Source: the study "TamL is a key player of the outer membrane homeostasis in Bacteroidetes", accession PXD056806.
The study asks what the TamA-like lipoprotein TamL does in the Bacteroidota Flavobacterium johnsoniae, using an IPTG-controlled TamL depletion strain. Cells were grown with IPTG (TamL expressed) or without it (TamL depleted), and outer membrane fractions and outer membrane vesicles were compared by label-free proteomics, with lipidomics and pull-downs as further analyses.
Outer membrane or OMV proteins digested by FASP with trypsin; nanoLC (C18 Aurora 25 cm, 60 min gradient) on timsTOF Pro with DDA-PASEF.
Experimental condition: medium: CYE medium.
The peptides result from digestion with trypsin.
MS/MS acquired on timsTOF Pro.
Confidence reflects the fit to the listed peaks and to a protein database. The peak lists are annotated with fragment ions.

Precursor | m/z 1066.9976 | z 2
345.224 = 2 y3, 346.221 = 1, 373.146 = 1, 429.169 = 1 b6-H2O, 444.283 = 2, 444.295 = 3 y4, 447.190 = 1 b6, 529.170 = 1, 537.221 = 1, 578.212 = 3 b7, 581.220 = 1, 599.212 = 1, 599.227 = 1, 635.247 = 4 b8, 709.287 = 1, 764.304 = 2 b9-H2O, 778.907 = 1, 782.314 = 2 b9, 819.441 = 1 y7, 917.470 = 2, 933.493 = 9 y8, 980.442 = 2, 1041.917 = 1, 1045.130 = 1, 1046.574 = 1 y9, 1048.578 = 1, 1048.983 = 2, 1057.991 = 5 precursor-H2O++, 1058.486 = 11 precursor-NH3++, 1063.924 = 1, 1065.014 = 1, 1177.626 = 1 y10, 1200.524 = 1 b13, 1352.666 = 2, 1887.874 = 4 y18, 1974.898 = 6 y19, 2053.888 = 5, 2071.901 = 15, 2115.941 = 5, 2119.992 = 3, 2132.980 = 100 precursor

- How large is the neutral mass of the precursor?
  M = (m/z − 1.00728) × 2 = 2131.981 Da.

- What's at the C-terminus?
  Arginine (R)

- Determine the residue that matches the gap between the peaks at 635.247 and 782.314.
  The step is 147.067; phenylalanine (F) has residue mass 147.068 and matches it.

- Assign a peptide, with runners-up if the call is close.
  1) SASGGSMGFSSMLNNNFVGLR: 99%

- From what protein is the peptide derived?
  Transporter (SAMN05444388_102590, A0A1M5JLB0), residues 47 to 67; the same sequence is also encoded elsewhere (other genes: 1).

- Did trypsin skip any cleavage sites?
  Zero missed sites.

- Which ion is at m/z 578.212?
  m/z 578.212 is b7: the first 7 residues (SASGGSM), charge 1+.